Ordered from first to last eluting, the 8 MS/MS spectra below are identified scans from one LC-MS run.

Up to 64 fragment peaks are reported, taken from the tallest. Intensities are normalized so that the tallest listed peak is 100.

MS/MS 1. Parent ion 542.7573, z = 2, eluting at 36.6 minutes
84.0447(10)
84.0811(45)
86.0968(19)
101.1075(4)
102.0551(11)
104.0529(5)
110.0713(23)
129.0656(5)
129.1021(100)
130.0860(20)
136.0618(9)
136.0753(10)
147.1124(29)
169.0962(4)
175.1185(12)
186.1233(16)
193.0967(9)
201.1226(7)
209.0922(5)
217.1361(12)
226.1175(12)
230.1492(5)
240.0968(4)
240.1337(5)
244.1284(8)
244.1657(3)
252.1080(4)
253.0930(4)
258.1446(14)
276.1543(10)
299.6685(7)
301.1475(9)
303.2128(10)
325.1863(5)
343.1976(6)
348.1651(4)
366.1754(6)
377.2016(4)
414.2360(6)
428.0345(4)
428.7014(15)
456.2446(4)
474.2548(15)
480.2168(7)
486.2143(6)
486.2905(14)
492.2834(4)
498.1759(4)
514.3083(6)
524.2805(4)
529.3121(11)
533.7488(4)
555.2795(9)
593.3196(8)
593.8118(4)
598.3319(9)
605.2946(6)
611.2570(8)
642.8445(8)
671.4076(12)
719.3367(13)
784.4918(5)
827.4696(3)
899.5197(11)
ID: LDHNMPTEK - high
Peaks accounted for: 147.1124 y1, 276.1543 y2, 377.2016 y3, 474.2548 y4, 605.2946 y5, 719.3367 y6, 428.7014 y7 2+, 486.2143 y8 2+, 366.1754 b3, 480.2168 b4, 611.2570 b5, 129.1021 y1-H2O, 130.0860 y1-NH3, 258.1446 y2-H2O, 456.2446 y4-H2O, 348.1651 b3-H2O, 201.1226 a2, 533.7488 parent-H2O 2+, 498.1759 internal DHNM, 84.0447 Imm-E-H2O, 84.0811 Imm-K-NH3, 86.0968 Imm-L/I, 101.1075 Imm-K, 102.0551 Imm-E, 104.0529 Imm-M, 110.0713 Imm-H

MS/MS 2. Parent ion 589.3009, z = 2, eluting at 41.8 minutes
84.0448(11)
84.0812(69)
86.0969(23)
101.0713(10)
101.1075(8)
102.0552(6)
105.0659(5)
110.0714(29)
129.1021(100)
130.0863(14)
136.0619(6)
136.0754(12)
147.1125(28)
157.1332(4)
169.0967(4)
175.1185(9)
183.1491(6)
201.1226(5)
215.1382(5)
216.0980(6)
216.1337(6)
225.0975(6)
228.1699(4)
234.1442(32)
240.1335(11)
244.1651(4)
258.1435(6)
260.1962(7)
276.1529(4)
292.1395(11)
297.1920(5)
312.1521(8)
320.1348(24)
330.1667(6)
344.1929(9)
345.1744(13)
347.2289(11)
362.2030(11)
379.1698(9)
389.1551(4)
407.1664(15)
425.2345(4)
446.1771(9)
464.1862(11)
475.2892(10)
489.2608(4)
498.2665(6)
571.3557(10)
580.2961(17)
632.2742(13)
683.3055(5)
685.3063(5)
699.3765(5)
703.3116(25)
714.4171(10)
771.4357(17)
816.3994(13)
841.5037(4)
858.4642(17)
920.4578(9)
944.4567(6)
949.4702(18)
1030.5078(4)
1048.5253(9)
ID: (-17.03)-QAHSGPAALQSK - high
Peaks accounted for: 147.1125 y1, 234.1442 y2, 362.2030 y3, 475.2892 y4, 714.4171 y7, 771.4357 y8, 858.4642 y9, 498.2665 y10 2+, 320.1348 b3, 407.1664 b4, 464.1862 b5, 632.2742 b7, 703.3116 b8, 816.3994 b9, 944.4567 b10, 129.1021 y1-H2O, 130.0863 y1-NH3, 216.1337 y2-H2O, 344.1929 y3-H2O, 345.1744 y3-NH3, 489.2608 y10-H2O 2+, 389.1551 b4-H2O, 446.1771 b5-H2O, 685.3063 b8-H2O, 84.0448 a1, 292.1395 a3, 379.1698 a4, 580.2961 parent-H2O 2+, 169.0967 internal PA, 216.0980 internal QS, 225.0975 internal HS, 240.1335 internal PAA, 84.0812 Imm-K-NH3, 86.0969 Imm-L/I, 101.0713 Imm-Q, 101.1075 Imm-K, 110.0714 Imm-H

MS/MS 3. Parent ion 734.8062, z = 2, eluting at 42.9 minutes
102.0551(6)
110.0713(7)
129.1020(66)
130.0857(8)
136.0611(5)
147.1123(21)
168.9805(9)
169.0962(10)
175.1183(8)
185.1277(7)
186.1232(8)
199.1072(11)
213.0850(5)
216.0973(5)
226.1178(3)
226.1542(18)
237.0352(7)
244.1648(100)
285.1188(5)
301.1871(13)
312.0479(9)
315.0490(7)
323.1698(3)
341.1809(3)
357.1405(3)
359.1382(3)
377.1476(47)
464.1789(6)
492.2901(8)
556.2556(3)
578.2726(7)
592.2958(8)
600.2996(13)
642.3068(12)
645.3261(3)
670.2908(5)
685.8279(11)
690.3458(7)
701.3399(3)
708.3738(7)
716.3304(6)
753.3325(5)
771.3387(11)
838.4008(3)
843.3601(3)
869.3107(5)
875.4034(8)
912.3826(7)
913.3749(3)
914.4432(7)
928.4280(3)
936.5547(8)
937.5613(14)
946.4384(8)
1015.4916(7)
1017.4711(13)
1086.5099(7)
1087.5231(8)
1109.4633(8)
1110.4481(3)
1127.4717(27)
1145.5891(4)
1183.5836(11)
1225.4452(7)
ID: SQS(+79.97)FTHTPSGDPK - fairly high or SQSFT(+79.97)HTPSGDPK - very low
Peaks accounted for under the best match: 147.1123 y1, 244.1648 y2, 600.2996 y6, 701.3399 y7, 838.4008 y8, 1086.5099 y10, 216.0973 b2, 869.3107 b7, 1225.4452 b11, 129.1020 y1-H2O, 130.0857 y1-NH3, 226.1542 y2-H2O, 341.1809 y3-H2O, 578.2726 y11-H3PO4 2+, 642.3068 y12-H3PO4 2+, 285.1188 b3-H3PO4, 670.2908 b6-H3PO4, 771.3387 b7-H3PO4, 1127.4717 b11-H3PO4, 685.8279 parent-H3PO4 2+, 357.1405 internal PSGD, 110.0713 Imm-H
Likely interfering peptide: KGEGTTATEAAPATGSKPDEPGK, 3+, precursor 734.03. Ions: 186.1232 b2, 301.1871 y3, 875.4034 b9, 946.4384 b10, 1183.5836 y12

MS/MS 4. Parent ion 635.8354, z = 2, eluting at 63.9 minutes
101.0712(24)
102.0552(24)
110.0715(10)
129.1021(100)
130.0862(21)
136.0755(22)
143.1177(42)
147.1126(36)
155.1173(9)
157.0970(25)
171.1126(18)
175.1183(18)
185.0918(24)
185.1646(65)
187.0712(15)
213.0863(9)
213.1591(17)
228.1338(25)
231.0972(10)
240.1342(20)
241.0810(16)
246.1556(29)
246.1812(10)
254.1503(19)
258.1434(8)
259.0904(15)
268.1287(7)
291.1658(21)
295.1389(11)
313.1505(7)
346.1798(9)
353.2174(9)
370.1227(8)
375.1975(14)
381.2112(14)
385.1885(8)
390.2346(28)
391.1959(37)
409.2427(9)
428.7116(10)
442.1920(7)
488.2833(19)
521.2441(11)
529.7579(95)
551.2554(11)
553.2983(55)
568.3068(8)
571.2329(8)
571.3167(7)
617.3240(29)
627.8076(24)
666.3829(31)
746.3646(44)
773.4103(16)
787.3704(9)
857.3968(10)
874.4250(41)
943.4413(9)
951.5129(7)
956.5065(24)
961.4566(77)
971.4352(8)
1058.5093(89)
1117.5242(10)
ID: LVPSQEEIEAR - high
Peaks accounted for: 175.1183 y1, 246.1556 y2, 375.1975 y3, 488.2833 y4, 617.3240 y5, 746.3646 y6, 874.4250 y7, 961.4566 y8, 1058.5093 y9, 529.7579 y9 2+, 213.1591 b2, 857.3968 y7-NH3, 428.7116 y7-H2O 2+, 943.4413 y8-H2O, 521.2441 y9-NH3 2+, 185.1646 a2, 295.1389 internal PSQ-H2O, 313.1505 internal PSQ, 442.1920 internal PSQE, 571.2329 internal PSQEE, 101.0712 Imm-Q, 102.0552 Imm-E

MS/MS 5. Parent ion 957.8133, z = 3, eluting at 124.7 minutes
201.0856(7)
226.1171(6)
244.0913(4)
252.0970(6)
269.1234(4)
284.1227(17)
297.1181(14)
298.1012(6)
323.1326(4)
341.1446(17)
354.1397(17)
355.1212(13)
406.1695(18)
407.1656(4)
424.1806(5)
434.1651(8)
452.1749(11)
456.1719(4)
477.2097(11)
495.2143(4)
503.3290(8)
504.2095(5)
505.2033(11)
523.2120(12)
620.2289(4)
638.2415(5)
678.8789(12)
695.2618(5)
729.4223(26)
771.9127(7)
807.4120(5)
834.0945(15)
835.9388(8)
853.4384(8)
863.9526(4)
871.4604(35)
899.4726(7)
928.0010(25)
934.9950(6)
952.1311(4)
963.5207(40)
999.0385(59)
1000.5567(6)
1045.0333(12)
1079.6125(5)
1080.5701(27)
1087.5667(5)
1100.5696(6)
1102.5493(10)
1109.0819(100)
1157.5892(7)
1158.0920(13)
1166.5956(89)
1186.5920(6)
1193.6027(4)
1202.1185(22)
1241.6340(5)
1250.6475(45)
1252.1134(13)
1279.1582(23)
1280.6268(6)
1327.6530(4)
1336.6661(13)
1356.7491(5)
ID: EANGPADGYAAIAQADRLTQEPESIRK - high
Peaks accounted for: 503.3290 y4, 729.4223 y6, 1087.5667 y9, 1356.7491 y11, 678.8789 y11 2+, 771.9127 y13 2+, 835.9388 y14 2+, 871.4604 y15 2+, 928.0010 y16 2+, 963.5207 y17 2+, 999.0385 y18 2+, 1080.5701 y19 2+, 1109.0819 y20 2+, 1166.5956 y21 2+, 1202.1185 y22 2+, 1250.6475 y23 2+, 1279.1582 y24 2+, 201.0856 b2, 1100.5696 y20-NH3 2+, 1157.5892 y21-H2O 2+, 1158.0920 y21-NH3 2+, 1193.6027 y22-NH3 2+, 1241.6340 y23-H2O 2+, 1327.6530 y25-NH3 2+, 297.1181 b3-H2O, 298.1012 b3-NH3, 354.1397 b4-H2O, 355.1212 b4-NH3, 452.1749 b5-NH3, 523.2120 b6-NH3, 638.2415 b7-NH3, 695.2618 b8-NH3, 952.1311 parent-NH3 3+, 226.1171 internal GPA, 244.0913 internal ADG, 269.1234 internal NGP, 284.1227 internal PAD, 341.1446 internal GPAD, 504.2095 internal PADGY

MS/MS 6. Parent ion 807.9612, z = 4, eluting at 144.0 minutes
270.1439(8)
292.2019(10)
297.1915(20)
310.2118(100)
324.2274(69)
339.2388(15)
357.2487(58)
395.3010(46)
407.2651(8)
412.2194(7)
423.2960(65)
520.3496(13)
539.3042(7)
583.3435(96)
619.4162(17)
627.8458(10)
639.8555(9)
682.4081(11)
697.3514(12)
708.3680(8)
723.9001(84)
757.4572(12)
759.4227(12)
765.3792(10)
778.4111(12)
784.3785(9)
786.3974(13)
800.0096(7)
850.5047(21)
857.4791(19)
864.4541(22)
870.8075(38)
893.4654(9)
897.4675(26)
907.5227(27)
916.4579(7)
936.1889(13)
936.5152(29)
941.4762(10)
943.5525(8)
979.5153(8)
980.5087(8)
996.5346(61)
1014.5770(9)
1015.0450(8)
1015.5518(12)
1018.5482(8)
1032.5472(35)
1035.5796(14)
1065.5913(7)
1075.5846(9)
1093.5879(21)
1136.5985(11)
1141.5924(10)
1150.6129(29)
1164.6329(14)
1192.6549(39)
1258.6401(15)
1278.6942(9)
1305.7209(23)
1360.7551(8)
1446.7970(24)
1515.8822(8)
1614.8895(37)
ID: VPIIPVPLKDQDSLVPAPAKDQGPAVPEPLK - high
Peaks accounted for: 357.2487 y3, 583.3435 y5, 682.4081 y6, 850.5047 y8, 907.5227 y9, 1035.5796 y10, 1150.6129 y11, 1278.6942 y12, 639.8555 y12 2+, 1446.7970 y14, 723.9001 y14 2+, 759.4227 y15 2+, 1614.8895 y16, 857.4791 y17 2+, 1015.0450 y20 2+, 1136.5985 y22 2+, 1305.7209 y25 2+, 870.8075 y25 3+, 936.1889 y27 3+, 310.2118 b3, 423.2960 b4, 520.3496 b5, 619.4162 b6, 1515.8822 b14, 339.2388 y3-H2O, 1018.5482 y10-NH3, 292.2019 b3-H2O, 395.3010 a4, 297.1915 internal PAK, 324.2274 internal PII, 407.2651 internal IPVP, 412.2194 internal PAKD, 697.3514 internal PLKDQD, 936.5152 y27 3+ isotope, 1015.5518 y20 2+ isotope

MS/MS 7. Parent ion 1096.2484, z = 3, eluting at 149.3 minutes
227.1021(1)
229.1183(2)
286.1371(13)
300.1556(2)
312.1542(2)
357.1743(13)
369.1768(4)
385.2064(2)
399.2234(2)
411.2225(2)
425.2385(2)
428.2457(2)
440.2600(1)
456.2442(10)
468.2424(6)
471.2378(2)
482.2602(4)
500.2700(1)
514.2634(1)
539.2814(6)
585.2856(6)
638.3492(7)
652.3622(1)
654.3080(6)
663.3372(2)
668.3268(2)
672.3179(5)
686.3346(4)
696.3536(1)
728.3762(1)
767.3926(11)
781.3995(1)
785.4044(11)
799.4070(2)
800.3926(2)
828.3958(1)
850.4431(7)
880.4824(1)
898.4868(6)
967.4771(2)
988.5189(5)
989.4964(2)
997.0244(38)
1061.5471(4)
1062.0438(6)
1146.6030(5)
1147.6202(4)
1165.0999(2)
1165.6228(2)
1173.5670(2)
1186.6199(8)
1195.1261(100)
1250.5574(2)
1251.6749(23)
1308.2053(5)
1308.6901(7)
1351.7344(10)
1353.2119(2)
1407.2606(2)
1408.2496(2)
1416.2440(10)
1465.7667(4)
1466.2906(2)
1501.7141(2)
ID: ADVAVESLIPGLEPPVPQRLPSQTESVTSNR - fairly high
Peaks accounted for: 663.3372 y6, 850.4431 y15 2+, 997.0244 y18 2+, 1061.5471 y19 2+, 1146.6030 y21 2+, 1195.1261 y22 2+, 1251.6749 y23 2+, 1308.2053 y24 2+, 1351.7344 y25 2+, 1416.2440 y26 2+, 1465.7667 y27 2+, 286.1371 b3, 357.1743 b4, 456.2442 b5, 585.2856 b6, 672.3179 b7, 785.4044 b8, 898.4868 b9, 988.5189 y18-NH3 2+, 1186.6199 y22-NH3 2+, 1407.2606 y26-H2O 2+, 654.3080 b7-H2O, 767.3926 b8-H2O, 880.4824 b9-H2O, 1147.6202 b12-H2O, 227.1021 internal EP, 229.1183 internal VE, 300.1556 internal AVE, 385.2064 internal DVAV, 399.2234 internal VAVE, 1062.0438 y19 2+ isotope

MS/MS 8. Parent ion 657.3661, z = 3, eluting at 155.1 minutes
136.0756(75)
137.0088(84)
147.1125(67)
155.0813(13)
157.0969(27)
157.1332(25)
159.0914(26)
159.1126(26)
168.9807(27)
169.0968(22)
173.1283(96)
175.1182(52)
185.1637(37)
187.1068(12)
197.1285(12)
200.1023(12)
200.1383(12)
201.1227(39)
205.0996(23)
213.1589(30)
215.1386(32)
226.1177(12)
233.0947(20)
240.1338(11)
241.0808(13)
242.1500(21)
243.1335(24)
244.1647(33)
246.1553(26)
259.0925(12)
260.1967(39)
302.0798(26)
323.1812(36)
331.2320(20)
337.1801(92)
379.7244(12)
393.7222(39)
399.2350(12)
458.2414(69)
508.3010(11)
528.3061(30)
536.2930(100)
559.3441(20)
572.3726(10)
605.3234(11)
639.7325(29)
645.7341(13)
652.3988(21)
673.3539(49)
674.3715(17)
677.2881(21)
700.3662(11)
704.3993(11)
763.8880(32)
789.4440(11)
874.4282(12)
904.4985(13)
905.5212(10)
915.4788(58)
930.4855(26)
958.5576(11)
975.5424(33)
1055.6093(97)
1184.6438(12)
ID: RLEHHLEPGDTLAGLALK - high
Peaks accounted for: 147.1125 y1, 260.1967 y2, 331.2320 y3, 572.3726 y6, 958.5576 y10, 1055.6093 y11, 528.3061 y11 2+, 1184.6438 y12, 399.2350 b3, 536.2930 b4, 673.3539 b5, 337.1801 b5 2+, 393.7222 b6 2+, 915.4788 b7, 458.2414 b7 2+, 763.8880 b14 2+, 508.3010 a4, 242.1500 internal LAG

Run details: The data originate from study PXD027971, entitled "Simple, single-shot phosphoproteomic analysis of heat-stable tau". The study's record names Macaca mulatta and Rattus norvegicus. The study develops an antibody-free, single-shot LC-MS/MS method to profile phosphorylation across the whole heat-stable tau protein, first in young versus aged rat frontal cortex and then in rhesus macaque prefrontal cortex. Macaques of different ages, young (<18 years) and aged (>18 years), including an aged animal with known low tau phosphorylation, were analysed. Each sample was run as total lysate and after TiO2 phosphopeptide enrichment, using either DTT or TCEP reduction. Sample conditions: material: dorsolateral prefrontal cortex; time: 25.3 years of age; age group: aged; extract: heat-stable fraction, total lysate (unenriched). The sample was digested using trypsin. Instrument: Q Exactive.